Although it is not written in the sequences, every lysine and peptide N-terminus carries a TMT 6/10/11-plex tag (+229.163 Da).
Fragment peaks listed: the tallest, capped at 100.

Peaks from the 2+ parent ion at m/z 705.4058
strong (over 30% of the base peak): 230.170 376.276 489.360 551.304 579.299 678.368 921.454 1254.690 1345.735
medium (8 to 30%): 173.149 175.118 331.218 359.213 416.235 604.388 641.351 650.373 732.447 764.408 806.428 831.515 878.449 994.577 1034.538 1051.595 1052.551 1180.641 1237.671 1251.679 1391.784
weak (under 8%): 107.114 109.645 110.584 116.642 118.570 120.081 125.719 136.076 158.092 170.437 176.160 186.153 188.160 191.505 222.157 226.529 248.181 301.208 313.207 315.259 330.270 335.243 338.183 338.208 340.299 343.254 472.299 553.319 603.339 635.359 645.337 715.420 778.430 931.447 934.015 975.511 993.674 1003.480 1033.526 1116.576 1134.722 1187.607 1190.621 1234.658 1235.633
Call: EGYVQDLK
Confidence: 99%
Modifications: only the fixed ones; Elemental formula: C58[13C]8H106N12[15N]2O19; Monoisotopic mass: 1408.7968 Da; Share of listed intensity explained: 63%; Cleavages seen: 7 of 7; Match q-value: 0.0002; Source protein: Exocyst complex component 2 (EXOC2, A0A8C0REU8); Position in protein: 390-397; Species: Canis lupus
Peak labels:
tag ion: 230.170
y2: 489.360
b6: 921.454
b3: 579.299
y1: 376.276
b4: 678.368
a3: 551.304
b1: 359.213
y4: 732.447
b2: 416.235
y3: 604.388
y7: 1051.595
a1: 331.218
b5: 806.428
a4: 650.373
y5: 831.515
b7: 1034.538
y6: 994.577
a5: 778.430
y4-NH3: 715.420
immonium Y: 136.076

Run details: Organism: Canis lupus familiaris. Recorded for this sample: strain: MDCK-II. The protease here was trypsin. The measurements were made on Orbitrap Fusion Lumos.